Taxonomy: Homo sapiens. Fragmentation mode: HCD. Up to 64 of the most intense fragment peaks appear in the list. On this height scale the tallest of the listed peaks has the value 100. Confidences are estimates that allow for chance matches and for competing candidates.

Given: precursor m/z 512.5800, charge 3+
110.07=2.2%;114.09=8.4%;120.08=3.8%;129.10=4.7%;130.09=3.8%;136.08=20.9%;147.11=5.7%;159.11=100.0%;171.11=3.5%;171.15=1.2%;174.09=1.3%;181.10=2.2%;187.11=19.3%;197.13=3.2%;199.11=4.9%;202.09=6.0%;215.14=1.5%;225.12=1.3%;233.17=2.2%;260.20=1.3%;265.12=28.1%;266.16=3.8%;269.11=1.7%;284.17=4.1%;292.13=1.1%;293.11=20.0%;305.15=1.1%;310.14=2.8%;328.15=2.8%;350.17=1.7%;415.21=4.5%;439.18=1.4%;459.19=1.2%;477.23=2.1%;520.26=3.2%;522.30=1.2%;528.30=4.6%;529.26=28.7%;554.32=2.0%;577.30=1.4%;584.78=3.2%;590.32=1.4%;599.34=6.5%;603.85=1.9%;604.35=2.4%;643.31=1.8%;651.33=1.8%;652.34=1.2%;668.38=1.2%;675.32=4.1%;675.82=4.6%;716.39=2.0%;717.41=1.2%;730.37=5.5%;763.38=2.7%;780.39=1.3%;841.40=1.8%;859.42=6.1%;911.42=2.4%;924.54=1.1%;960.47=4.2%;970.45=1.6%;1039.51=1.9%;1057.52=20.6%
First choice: SVYQ(+0.98)PTEMALMHK
Conf.: 99%
Calculated mass: 1534.7160 Da | Precursor error: +1.4 ppm | Backbone bonds with an ion: 11 of 12 | Protein match: G-protein coupled receptor family C group 5 member C (GPRC5C, Q9NQ84) | Residues: 368-380 | Observed mass: 1534.718 Da | Order not fixed by the main ion series: S1-V2
Peak assignments:
immonium H 110.07
y1-H2O 129.10
y1-NH3 130.09
immonium Y 136.08
y1 147.11
a2 159.11
int(PT-CO) 171.11
int(PT-H2O) 181.10
b2 187.11
int(PT) 199.11
int(YQ(+0.98)-CO) 265.12
y2-H2O 266.16
int(MH) 269.11
y2 284.17
int(YQ(+0.98)) 293.11
int(Q(+0.98)PT-H2O) 310.14
int(Q(+0.98)PT) 328.15
b3 350.17
y3 415.21
int(PTEM) 459.19
y9-H2O++ 520.26
y4 528.30
y9++ 529.26
y10-H2O++ 584.78
y5 599.34
int(PTEMAL) 643.31
y11++ 675.32
y11++ 13C 675.82
y6 730.37
y7 859.42
y8 960.47
y9-H2O 1039.51
y9 1057.52